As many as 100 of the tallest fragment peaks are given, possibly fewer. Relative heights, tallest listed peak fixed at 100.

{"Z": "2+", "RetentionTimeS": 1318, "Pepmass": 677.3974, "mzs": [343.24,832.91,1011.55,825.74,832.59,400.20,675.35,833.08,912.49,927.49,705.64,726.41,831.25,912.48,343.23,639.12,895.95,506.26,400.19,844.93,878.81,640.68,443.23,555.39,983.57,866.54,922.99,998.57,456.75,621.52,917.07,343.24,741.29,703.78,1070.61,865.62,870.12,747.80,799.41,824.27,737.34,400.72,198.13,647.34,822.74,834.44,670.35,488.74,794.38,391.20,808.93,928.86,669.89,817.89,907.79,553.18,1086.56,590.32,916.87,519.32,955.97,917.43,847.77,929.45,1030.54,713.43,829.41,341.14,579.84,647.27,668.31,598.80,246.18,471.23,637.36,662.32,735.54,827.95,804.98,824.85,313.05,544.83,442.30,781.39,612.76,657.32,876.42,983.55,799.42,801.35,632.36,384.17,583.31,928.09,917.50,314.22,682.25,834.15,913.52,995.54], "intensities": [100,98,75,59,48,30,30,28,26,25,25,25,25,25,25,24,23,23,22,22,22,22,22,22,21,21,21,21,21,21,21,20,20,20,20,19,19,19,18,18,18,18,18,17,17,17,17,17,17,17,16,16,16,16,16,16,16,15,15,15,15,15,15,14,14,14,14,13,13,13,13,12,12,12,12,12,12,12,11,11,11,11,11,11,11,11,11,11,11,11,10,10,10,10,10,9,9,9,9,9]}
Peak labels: y2 246.18, y3 343.24, y4 442.30, y5 555.39, b3 400.19, b4 471.23, b7 799.41, b8 912.49, b8 2+ 456.75, b9 1011.55, y8-NH3 866.54, b6-H2O 668.31, b7-H2O 781.39, b7-H2O 2+ 391.20, a4 443.23
Interpretation: RQDAQSLLVPVK
Match confidence: 0.99
Lower-ranked matches: none found
Bonds covered: 6 of 11
Source protein: Alpha-aminoadipic semialdehyde synthase, mitochondrial (Aass, Q99K67)
Location: 322-333
Neutral mass: 1352.780 Da

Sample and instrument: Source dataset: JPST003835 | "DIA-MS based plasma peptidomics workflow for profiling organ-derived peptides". The sample was obtained from Mus musculus. Recorded for this sample: material: kidney; extract: endogenous peptide extract. Prep note: protease digestion skipped. The peptides were measured on timsTOF HT.